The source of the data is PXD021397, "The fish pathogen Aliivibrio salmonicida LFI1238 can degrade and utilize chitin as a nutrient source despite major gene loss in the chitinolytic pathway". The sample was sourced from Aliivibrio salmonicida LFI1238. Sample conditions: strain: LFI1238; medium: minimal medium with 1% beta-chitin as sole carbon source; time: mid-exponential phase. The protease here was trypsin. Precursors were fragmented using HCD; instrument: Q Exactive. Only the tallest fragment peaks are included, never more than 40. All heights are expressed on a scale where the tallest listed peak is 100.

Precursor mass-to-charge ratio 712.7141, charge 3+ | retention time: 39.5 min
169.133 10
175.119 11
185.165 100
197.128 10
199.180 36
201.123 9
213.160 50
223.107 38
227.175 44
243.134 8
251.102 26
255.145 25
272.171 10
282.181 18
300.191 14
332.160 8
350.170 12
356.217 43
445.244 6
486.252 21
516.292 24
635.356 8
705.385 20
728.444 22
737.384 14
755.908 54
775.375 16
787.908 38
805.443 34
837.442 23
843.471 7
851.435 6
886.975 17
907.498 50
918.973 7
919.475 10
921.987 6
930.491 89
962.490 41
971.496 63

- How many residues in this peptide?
  The peptide is 19 residues long.

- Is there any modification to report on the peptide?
  Yes. Modification entry: oxidation on M8.

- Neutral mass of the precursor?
  M = (m/z − 1.00728) × 3 = 2135.120 Da.

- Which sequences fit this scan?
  {"LVSYVTGM(ox)GNVRDVIPFPR": 0.99}

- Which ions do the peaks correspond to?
  175.119 y1
272.171 y2
516.292 y4
728.444 y6
843.471 y7
635.356 y11++
737.384 y13++
787.908 y14++
837.442 y15++
918.973 y16++
962.490 y17++
213.160 b2
300.191 b3
255.145 y2-NH3
705.385 y13-CH4SO++
755.908 y14-CH4SO++
805.443 y15-CH4SO++
886.975 y16-CH4SO++
930.491 y17-CH4SO++
282.181 b3-H2O
445.244 b4-H2O
185.165 a2
201.123 internal VT
223.107 internal SY-CO
251.102 internal SY
332.160 internal VSY-H2O
350.170 internal VSY
919.475 y16++ M+1

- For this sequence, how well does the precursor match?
  Against the calculated m/z of 712.7139, the error is +0.3 ppm.

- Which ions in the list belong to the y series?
  y1, y2, y4, y6, y7, y11, y13, y14, y15, y16 and y17.

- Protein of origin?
  Asparagine--tRNA ligase (asnS, B6EKD0), residues 441 to 459.

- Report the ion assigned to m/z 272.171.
  The signal at m/z 272.171 corresponds to y2, namely the last 2 residues (PR), charge 1+.